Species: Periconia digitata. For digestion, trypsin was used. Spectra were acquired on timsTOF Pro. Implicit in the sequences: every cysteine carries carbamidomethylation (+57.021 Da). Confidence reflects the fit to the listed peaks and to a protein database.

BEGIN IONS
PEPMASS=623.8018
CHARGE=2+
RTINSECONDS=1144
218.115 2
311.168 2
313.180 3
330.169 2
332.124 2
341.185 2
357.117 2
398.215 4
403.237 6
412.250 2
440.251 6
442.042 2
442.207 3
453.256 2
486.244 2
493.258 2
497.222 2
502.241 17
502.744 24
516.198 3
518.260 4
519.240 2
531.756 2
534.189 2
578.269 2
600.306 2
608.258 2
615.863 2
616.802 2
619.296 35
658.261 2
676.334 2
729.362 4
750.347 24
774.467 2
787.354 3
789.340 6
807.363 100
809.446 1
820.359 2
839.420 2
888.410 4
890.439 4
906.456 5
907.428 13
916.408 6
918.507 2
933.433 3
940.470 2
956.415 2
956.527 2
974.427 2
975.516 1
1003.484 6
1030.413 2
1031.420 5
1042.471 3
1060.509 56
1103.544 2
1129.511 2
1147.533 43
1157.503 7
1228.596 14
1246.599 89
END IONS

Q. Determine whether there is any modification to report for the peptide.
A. Nope.

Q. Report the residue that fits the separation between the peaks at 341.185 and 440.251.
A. With a residue mass of 99.068, valine (V) matches the gap of 99.066.

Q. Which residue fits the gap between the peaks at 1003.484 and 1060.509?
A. The gap equals 57.025 and corresponds to glycine (G), which has a residue mass of 57.021.

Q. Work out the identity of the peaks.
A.
403.237	y3+ +EVR
518.260	y4+ +D
619.296	y5+ +T
750.347	y6+ +M
807.363	y7+ +G
1003.484	y9+ +PV
502.241	y9++
1060.509	y10+ +G
1147.533	y11+ +S
341.185	b4+
440.251	b5+ +V
729.362	b8+ +GMT
888.410	y8-H2O+
1129.511	y11-H2O+

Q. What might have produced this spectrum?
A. VSGPVGMTDEVR [99%]

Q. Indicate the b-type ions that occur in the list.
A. b4, b5 and b8.